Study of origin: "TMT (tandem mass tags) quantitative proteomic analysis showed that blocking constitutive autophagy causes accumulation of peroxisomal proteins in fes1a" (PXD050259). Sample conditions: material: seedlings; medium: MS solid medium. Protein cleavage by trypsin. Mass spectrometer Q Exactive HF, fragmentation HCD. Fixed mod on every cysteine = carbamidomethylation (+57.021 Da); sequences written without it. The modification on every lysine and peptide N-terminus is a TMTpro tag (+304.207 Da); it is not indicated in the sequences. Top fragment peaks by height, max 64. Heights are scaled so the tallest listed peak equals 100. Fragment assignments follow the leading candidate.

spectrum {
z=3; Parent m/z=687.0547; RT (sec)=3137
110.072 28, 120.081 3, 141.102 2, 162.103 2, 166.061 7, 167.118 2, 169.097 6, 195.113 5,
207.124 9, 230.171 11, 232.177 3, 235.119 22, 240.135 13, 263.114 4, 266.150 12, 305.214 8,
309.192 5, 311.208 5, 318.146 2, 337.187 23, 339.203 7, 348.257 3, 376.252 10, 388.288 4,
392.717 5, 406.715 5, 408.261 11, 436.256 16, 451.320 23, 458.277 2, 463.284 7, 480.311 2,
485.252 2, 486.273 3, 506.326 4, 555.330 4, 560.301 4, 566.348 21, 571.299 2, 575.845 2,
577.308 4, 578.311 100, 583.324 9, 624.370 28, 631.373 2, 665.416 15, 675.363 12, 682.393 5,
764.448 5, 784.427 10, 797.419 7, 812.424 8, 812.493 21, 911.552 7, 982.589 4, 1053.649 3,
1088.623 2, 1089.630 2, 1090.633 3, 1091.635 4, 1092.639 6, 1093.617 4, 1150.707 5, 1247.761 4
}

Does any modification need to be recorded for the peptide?
No modification to report.

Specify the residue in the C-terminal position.
Lysine, symbol K.

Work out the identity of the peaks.
| m/z | ion |
|---|---|
| 451.320 | y1 |
| 566.348 | y2 |
| 665.416 | y3 |
| 911.552 | y5 |
| 982.589 | y6 |
| 575.845 | y8^2 |
| 624.370 | y9^2 |
| 376.252 | b1 |
| 463.284 | b2 |
| 578.311 | b3 |
| 675.363 | b4 |
| 812.424 | b5 |
| 406.715 | b5^2 |
| 560.301 | b3-H2O |
| 348.257 | a1 |
| 784.427 | a5 |
| 141.102 | internal PA-CO |
| 167.118 | internal PP-CO |
| 169.097 | internal PA |
| 195.113 | internal PP |
| 207.124 | internal PH-CO |
| 235.119 | internal PH |
| 240.135 | internal PAA |
| 266.150 | internal PPA |
| 337.187 | internal PPAA |
| 339.203 | internal PAAV |
| 436.256 | internal PPAAV |
| 486.273 | internal PAAVF |
| 571.299 | internal PHPPAA |
| 583.324 | internal PPAAVF |
| 110.072 | Imm-H |
| 120.081 | Imm-F |
| 305.214 | whole tag |

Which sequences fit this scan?
ASDPHPPAAVFVDK (99%)

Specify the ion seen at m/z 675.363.
Peak m/z 675.363 -> b4: the first 4 residues (ASDP), charge 1+.

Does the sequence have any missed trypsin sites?
Missed cleavages: none.